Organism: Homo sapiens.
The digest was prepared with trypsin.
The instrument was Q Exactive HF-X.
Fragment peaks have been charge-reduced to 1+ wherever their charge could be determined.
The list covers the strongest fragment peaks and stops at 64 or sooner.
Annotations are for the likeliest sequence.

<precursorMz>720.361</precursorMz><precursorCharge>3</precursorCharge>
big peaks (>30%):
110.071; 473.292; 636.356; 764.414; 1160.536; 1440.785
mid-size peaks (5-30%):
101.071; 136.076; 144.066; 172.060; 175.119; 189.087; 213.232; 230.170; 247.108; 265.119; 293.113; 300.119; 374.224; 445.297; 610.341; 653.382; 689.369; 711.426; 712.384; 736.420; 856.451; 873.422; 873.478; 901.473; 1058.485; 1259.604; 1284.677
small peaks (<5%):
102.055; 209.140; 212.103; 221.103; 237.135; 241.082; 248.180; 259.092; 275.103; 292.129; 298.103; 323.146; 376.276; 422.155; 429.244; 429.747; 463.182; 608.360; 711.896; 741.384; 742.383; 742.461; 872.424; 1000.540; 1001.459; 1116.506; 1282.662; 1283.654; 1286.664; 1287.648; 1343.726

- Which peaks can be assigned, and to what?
  * 101.071 = imm Q
* 102.055 = imm E
* 110.071 = imm H
* 136.076 = imm Y
* 175.119 = y(1)
* 209.140 = internal HV-28
* 230.170 = whole tag
* 237.135 = internal HV
* 292.129 = internal YQ
* 323.146 = internal GGHA
* 374.224 = b(2)
* 445.297 = a(3)
* 473.292 = b(3)
* 608.360 = a(4)
* 610.341 = y(6)
* 636.356 = b(4)
* 736.420 = a(5)
* 741.384 = y(7)
* 764.414 = b(5)
* 872.424 = y(8)
* 873.478 = a(6)
* 901.473 = b(6)
* 1000.540 = b(7)
* 1001.459 = y(9)
* 1058.485 = y(10)
* 1287.648 = b(10)

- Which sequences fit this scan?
  (tmt)-SGVYQHVTGEMMGGHAIR
Estimated confidence: very strong, 99%

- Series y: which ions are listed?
  y1, y6, y7, y8, y9 and y10.

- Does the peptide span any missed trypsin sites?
  Missed sites: 0.

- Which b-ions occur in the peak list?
  b2, b3, b4, b5, b6, b7 and b10.

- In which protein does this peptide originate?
  Cathepsin B (CTSB, P07858), residues 264 to 281.